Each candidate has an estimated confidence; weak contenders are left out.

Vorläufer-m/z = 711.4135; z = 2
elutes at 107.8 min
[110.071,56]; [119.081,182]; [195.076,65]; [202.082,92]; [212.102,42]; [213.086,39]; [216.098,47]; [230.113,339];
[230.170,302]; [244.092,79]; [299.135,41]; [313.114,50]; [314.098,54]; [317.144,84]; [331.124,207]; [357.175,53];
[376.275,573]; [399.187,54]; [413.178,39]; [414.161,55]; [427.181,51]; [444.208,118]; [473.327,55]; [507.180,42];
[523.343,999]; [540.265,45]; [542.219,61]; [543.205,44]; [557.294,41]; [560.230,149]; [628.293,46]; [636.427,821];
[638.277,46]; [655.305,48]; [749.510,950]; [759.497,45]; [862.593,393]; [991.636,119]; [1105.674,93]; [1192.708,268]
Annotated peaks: {"376.275": "y1", "523.343": "y2", "636.427": "y3", "749.510": "y4", "862.593": "y5", "991.636": "y6", "1105.674": "y7", "1192.708": "y8", "230.113": "b2", "317.144": "b3", "560.230": "b5", "212.102": "b2-H2O", "213.086": "b2-NH3", "299.135": "b3-H2O", "413.178": "b4-H2O", "414.161": "b4-NH3", "542.219": "b5-H2O", "543.205": "b5-NH3", "655.305": "b6-H2O", "202.082": "int. SN", "216.098": "int. QS", "244.092": "int. NE", "313.114": "int. SNE-H2O", "331.124": "int. SNE", "357.175": "int. NEI", "444.208": "int. SNEI", "230.170": "whole tag"}
Ranked matches: {"TQSNEILLFK(+229.16)": "99%"}
Modified residues: a TMT 6/10/11-plex tag on K10; Formula: C62[13C]4H109N14[15N]O19; Precursor error: -0.3 ppm; Matched intensity: 89%; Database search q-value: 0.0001; Taxon: Felis catus; Observed mass: 1420.812 Da

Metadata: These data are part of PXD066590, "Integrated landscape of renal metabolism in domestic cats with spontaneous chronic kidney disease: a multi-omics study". Sample: Felis catus. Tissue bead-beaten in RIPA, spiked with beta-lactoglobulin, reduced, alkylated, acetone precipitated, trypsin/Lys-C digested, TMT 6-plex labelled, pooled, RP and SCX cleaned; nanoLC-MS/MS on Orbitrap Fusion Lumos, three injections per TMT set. Digestion of the proteins employed trypsin. Instrument | Orbitrap Fusion Lumos.